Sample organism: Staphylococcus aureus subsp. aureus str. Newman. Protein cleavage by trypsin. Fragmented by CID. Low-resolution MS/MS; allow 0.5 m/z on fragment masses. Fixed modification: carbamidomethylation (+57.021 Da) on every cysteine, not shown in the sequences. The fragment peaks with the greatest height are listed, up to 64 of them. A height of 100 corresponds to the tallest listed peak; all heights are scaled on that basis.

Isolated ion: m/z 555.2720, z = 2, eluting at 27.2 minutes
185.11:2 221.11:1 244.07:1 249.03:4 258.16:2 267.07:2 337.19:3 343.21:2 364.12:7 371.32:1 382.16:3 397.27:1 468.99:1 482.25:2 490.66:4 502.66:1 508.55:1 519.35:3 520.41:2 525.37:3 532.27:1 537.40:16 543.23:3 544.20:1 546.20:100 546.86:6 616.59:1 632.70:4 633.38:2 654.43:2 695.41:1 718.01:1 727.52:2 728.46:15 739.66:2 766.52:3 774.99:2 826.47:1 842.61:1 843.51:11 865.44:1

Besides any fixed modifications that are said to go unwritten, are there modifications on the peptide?
Modified: yes (a heavy SILAC label on K9).

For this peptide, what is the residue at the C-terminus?
Lysine [K].

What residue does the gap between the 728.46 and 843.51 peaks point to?
The difference is 115.05, which corresponds to aspartate (D), residue mass 115.03.

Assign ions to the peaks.
249.03 b(2)-H2O+, 364.12 b(3)-H2O+, 382.16 b(3)+, 490.66 y(8)++, 543.23 y(4)-NH3+, 544.20 y(4)-NH3+ iso1, 546.20 precursor-H2O++, 728.46 y(6)+, 843.51 y(7)+

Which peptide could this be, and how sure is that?
EHDPAYIEK[+8.0142]
Conf.: very high, 99%

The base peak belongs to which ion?
Assignment for m/z 546.20: precursor-H2O++, i.e. the whole peptide after loss of water.

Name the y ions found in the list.
y6, y7 and y8.

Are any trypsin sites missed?
No missed sites.

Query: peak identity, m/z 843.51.
m/z 843.51 = y(7)+; the last 7 residues (DPAYIEK), charge 1+.